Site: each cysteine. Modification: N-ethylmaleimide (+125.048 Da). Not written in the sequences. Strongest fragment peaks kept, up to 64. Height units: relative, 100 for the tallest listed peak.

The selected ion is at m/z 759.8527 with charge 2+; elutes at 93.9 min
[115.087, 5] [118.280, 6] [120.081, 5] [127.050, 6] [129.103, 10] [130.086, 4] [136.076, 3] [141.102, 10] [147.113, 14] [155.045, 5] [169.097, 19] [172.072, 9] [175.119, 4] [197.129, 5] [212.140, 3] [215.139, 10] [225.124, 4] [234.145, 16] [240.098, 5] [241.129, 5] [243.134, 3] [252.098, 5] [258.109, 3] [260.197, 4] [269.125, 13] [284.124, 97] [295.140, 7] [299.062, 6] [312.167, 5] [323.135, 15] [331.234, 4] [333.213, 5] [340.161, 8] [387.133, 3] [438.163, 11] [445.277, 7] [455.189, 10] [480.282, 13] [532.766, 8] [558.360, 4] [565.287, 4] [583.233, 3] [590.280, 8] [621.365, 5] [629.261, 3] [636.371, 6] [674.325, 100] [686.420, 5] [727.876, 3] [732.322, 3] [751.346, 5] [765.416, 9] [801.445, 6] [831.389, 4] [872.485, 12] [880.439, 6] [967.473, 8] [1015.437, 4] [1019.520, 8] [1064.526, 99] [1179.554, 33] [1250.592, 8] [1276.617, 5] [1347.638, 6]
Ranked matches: {"GNPADPSDEGVFVSK": "90%"}
Molecular formula: C65H99N17O25
Calculated mass: 1517.6998 Da
Mass error: -5.9 ppm
Intensity explained: 79%
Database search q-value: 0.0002
Fragment assignments: 147.113: y1, 234.145: y2, 333.213: y3, 480.282: y4, 636.371: y6, 765.416: y7, 880.439: y8, 967.473: y9, 1064.526: y10, 532.766: y10^2, 1179.554: y11, 590.280: y11^2, 1250.592: y12, 1347.638: y13, 674.325: y13^2, 172.072: b2, 269.125: b3, 340.161: b4, 455.189: b5, 129.103: y1-H2O, 130.086: y1-NH3, 155.045: b2-NH3, 252.098: b3-NH3, 323.135: b4-NH3, 438.163: b5-NH3, 241.129: a3, 312.167: a4, 751.346: prec-NH3^2, 141.102: internal-PA-CO, 169.097: internal-PA, 284.124: internal-PAD, 583.233: internal-PADPSD, 120.081: immonium F
Probable second peptide in the scan: EIEQM[+15.9949]ADQINAIK, 2+, precursor 759.88. Ions: 243.134: b2, 260.197: y2, 331.234: y3, 445.277: y4, 558.360: y5, 686.420: y6, 801.445: y7, 872.485: y8, 1019.520: y9, 1276.617: y11

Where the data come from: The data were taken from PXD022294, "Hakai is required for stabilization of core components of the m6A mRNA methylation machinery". Sample from Drosophila melanogaster. Conditions of this sample: strain: S2R+; material: cells; genotype: control knockdown (lacZ dsRNA). Protease for the digest: trypsin. Mass spectrometer Q Exactive Plus, fragmentation HCD.